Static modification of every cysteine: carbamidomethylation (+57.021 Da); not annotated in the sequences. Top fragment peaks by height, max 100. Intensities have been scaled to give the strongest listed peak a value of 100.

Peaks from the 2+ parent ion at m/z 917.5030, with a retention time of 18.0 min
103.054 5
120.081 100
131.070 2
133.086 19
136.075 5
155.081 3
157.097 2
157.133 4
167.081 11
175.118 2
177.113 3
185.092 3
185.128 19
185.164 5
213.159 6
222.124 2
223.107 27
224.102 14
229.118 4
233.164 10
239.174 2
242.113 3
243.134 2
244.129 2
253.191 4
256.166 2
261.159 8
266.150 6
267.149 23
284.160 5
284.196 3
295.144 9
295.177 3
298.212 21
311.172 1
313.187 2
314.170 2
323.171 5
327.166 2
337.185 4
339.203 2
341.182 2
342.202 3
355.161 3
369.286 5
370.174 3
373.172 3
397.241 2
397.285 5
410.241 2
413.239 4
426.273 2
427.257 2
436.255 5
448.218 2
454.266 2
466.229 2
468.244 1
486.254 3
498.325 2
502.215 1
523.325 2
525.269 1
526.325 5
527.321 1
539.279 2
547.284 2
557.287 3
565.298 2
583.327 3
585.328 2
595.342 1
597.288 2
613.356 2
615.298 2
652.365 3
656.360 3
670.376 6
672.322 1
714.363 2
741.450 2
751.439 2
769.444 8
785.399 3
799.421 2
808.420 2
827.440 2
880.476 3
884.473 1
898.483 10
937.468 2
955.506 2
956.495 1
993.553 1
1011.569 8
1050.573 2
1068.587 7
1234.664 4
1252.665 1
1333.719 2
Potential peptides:
  LALVESGVELGPSVLFFG [high, 99%]
Modifications: none | Formula: C87H136N18O25 | Share of listed intensity explained: 74% | Backbone bonds with an ion: 13 of 17 | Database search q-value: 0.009 | Order not fixed by the main ion series: L1-A2, P12-S13, V14-L15, F17-G18
Identified fragments: 120.081 [immonium F] | 223.107 [y2] | 267.149 [int FF-CO] | 298.212 [b3] | 185.128 [b2] | 224.102 [int GPS-H2O] | 167.081 [int PS-H2O] | 898.483 [b9] | 233.164 [int LF-CO] | 295.144 [int FF] | 261.159 [int LF] | 769.444 [b8] | 1011.569 [b10] | 1068.587 [b11] | 213.159 [int LV] | 266.150 [int PSV-H2O] | 670.376 [b7] | 185.164 [int LV-CO] | 369.286 [a4] | 397.285 [b4] | 526.325 [b5] | 284.160 [int PSV] | 229.118 [int VE] | 413.239 [int ALVE] | 157.133 [a2] | 1234.664 [b13-H2O] | 370.174 [y3] | 185.092 [int PS] | 342.202 [int LVE] | 242.113 [int GPS] | 373.172 [int VESG] | 155.081 [int GP] | 284.196 [int ALV] | 652.365 [b7-H2O] | 880.476 [b9-H2O] | 1050.573 [b11-H2O] | 751.439 [b8-H2O] | 341.182 [int GPSV] | 741.450 [a8] | 157.097 [int GV] | 397.241 [int PSVL] | 498.325 [a5] | 243.134 [int EL] | 613.356 [b6] | 1333.719 [b14-H2O] | 244.129 [int SGV] | 595.342 [b6-H2O] | 993.553 [b10-H2O] | 1252.665 [b13]

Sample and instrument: Protein cleavage by trypsin. Instrument used: Q Exactive.